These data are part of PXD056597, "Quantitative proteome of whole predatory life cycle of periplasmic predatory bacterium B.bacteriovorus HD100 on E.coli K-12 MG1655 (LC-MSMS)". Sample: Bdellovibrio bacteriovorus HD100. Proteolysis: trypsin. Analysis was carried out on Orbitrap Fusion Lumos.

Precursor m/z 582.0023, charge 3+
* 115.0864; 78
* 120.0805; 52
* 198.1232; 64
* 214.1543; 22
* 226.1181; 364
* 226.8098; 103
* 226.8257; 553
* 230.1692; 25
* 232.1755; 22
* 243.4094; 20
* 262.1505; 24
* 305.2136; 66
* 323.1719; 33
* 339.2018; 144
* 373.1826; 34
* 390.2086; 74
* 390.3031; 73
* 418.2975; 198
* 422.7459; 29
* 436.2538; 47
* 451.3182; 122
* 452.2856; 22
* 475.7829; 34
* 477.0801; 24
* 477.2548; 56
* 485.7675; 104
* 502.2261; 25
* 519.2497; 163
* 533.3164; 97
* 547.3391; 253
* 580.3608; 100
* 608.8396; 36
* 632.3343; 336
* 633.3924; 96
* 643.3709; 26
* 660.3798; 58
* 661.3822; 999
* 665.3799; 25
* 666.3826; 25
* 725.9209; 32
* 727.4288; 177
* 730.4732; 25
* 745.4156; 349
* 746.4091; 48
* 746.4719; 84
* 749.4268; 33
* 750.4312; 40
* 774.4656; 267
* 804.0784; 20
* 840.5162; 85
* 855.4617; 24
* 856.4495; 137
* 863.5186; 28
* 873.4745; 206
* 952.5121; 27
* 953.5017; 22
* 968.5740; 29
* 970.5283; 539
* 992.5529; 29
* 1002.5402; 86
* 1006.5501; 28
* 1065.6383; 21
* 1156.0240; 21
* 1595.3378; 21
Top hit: [TMTpro]-IENIPQILEQSR (0.99)
Modifications: a TMTpro tag on the N-terminus
Molecular formula: C70[13C]7H131N19[15N]2O24
Theoretical neutral mass: 1742.9851 Da
Intensity explained: 68%
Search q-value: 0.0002
Order not shown by the fragments: S11-R12
Fragment matches: b3 = 661.3822; y8 = 970.5283; int. PQ = 226.1181; y6 = 745.4156; y5 = 632.3343; b4 = 774.4656; b2 = 547.3391; y7 = 873.4745; b1 = 418.2975; y4 = 519.2497; int. IPQ = 339.2018; y7-17 = 856.4495; y8^2 = 485.7675; a3 = 633.3924; a4 = 746.4719; y3 = 390.2086; a1 = 390.3031; tag ion = 305.2136; int. PQ-28 = 198.1232; y8-17^2 = 477.2548; y3-17 = 373.1826; y8-18 = 952.5121; b3-18 = 643.3709; y4-17 = 502.2261; y7-18 = 855.4617; y2 = 262.1505; y8-17 = 953.5017; int. IPQI = 452.2856